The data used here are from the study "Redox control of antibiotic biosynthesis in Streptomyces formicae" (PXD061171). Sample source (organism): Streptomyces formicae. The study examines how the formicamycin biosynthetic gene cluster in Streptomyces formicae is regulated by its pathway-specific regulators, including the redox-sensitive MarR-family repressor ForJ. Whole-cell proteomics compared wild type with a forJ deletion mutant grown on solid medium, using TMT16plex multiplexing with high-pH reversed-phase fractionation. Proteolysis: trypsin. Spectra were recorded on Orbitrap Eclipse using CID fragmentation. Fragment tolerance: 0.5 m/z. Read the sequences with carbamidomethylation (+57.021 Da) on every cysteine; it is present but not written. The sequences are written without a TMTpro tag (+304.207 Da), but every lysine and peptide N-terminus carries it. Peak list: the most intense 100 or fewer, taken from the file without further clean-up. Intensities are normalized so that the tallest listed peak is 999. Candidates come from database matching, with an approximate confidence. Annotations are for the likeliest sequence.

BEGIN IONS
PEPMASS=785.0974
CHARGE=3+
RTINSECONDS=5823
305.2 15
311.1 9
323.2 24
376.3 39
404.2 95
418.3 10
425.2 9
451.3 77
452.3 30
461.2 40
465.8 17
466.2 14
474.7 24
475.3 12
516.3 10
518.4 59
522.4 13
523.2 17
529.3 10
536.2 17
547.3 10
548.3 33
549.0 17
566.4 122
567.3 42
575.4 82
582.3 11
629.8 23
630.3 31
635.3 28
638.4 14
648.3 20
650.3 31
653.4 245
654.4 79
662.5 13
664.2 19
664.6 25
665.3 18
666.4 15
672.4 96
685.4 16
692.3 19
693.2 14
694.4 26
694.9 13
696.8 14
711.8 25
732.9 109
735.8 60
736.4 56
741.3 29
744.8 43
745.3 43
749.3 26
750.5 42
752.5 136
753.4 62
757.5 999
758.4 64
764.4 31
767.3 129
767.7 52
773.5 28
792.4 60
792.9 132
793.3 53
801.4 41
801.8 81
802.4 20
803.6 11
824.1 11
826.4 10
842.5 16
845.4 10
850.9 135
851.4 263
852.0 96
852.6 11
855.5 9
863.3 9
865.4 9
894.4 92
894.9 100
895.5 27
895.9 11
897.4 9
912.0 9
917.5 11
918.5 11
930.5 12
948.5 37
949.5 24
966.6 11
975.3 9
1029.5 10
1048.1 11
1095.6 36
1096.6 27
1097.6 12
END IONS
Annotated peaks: b1 = 376.3 | y1 = 451.3 | y1 13C = 452.3 | y2 = 566.4 | y2 13C = 567.3 | y3 = 653.4 | y3 13C = 654.4 | y4 = 752.5 | y4 13C = 753.4 | b12-18^2 or b12-17^2 = 792.9 | b12^2 = 801.8 | b13^2 = 851.4 | b14^2 or y13-18^2 = 894.4
Shortlist:
  ADGVTTVFYETLVSDK	0.99
PTMs: only the fixed ones | Precursor mass error: -0.3 ppm | Intensity explained: 28% | Bonds covered: 5 of 15 | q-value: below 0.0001 | From protein: Zinc ABC transporter, periplasmic-binding protein ZnuA (KY5_2610, A0A291Q7W1) | Location: 256-271 | Species: Streptomyces formicae | Stretches of unproven order: D2-L12